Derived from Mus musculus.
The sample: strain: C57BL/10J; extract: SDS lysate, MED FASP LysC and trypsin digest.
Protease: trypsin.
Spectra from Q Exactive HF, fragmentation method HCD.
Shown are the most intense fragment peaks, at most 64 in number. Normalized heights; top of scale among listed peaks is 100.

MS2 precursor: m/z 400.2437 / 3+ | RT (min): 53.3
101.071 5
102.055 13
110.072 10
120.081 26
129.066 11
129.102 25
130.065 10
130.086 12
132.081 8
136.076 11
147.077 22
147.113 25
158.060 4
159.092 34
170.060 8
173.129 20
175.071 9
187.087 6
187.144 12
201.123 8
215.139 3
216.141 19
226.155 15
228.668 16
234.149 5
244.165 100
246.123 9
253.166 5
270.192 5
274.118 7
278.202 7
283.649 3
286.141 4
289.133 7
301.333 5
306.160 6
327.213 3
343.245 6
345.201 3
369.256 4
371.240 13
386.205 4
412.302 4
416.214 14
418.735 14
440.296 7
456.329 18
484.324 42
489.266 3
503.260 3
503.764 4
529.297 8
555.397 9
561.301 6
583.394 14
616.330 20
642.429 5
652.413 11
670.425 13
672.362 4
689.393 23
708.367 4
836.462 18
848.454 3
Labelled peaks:
147.113	y1 +K
244.165	y2 +P
416.214	y4 +GD
529.297	y5 +I
616.330	y6 +S
270.192	b2 +LR
371.240	b3 +T
484.324	b4 +I
583.394	b5 +V
670.425	b6 +S
129.102	y1-H2O
130.086	y1-NH3
226.155	y2-H2O
253.166	b2-NH3
234.149	b4-NH3²⁺
652.413	b6-H2O
343.245	a3
456.329	a4
555.397	a5
642.429	a6
286.141	internal-IGD
Candidate sequences:
#1 LRTIVSIGDPK (near certain)
Modifications: none; Calculated mass: 1197.7081 Da; Precursor mass error: +1.0 ppm; Intensity explained: 48%; Cleavages seen: 8 of 10; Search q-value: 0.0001; Protein match: Serine/threonine-protein kinase PAK 2 (Pak2, Q8CIN4); Measured neutral mass: 1197.709 Da; Order not shown by the fragments: L1-R2, G8-D9